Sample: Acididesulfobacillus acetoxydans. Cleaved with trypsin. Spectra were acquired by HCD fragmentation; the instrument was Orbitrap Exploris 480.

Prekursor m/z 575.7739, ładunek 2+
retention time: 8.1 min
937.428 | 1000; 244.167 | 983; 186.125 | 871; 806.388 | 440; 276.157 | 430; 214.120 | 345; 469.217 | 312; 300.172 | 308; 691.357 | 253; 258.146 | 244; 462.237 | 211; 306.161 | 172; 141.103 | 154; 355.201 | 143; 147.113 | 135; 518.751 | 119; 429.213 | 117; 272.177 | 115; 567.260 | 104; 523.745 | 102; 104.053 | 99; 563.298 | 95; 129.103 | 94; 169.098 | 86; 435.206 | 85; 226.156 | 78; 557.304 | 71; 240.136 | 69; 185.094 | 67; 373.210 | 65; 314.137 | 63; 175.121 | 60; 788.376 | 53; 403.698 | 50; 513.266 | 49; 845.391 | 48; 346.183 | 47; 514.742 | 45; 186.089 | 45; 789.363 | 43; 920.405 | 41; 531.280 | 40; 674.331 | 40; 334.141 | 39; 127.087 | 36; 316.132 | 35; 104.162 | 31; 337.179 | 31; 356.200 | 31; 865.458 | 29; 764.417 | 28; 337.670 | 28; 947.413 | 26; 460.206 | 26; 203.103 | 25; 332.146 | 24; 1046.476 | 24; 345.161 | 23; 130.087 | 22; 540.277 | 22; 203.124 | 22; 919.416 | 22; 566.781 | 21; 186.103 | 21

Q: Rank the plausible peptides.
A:
  NVMDQKEMR	99%

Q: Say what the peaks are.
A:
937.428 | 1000 [y_7]; 244.167 | 983 [n/a]; 186.125 | 871 [a_2]; 806.388 | 440 [y_6]; 276.157 | 430 [n/a]; 214.120 | 345 [b_2]; 469.217 | 312 [y_7++]; 300.172 | 308 [n/a]; 691.357 | 253 [y_5]; 258.146 | 244 [internal KE]; 462.237 | 211 [n/a]; 306.161 | 172 [y_2]; 141.103 | 154 [n/a]; 355.201 | 143 [n/a]; 147.113 | 135 [n/a]; 518.751 | 119 [y_8++]; 429.213 | 117 [n/a]; 272.177 | 115 [n/a]; 567.260 | 104 [parent-NH3++]; 523.745 | 102 [n/a]; 104.053 | 99 [M immonium]; 563.298 | 95 [y_4]; 129.103 | 94 [n/a]; 169.098 | 86 [n/a]; 435.206 | 85 [y_3]; 226.156 | 78 [n/a]; 557.304 | 71 [n/a]; 240.136 | 69 [internal KE-H2O]; 185.094 | 67 [n/a]; 373.210 | 65 [n/a]; 314.137 | 63 [n/a]; 175.121 | 60 [y_1]; 788.376 | 53 [y_6-H2O]; 403.698 | 50 [y_6++]; 513.266 | 49 [n/a]; 845.391 | 48 [b_7]; 346.183 | 47 [y_5++]; 514.742 | 45 [n/a]; 186.089 | 45 [n/a]; 789.363 | 43 [y_6-NH3]; 920.405 | 41 [y_7-NH3]; 531.280 | 40 [n/a]; 674.331 | 40 [y_5-NH3]; 334.141 | 39 [n/a]; 127.087 | 36 [n/a]; 316.132 | 35 [n/a]; 104.162 | 31 [n/a]; 337.179 | 31 [y_5-H2O++]; 356.200 | 31 [n/a]; 865.458 | 29 [n/a]; 764.417 | 28 [n/a]; 337.670 | 28 [y_5-NH3++]; 947.413 | 26 [n/a]; 460.206 | 26 [n/a]; 203.103 | 25 [n/a]; 332.146 | 24 [n/a]; 1046.476 | 24 [n/a]; 345.161 | 23 [b_3]; 130.087 | 22 [n/a]; 540.277 | 22 [n/a]; 203.124 | 22 [n/a]; 919.416 | 22 [y_7-H2O]; 566.781 | 21 [n/a]; 186.103 | 21 [n/a]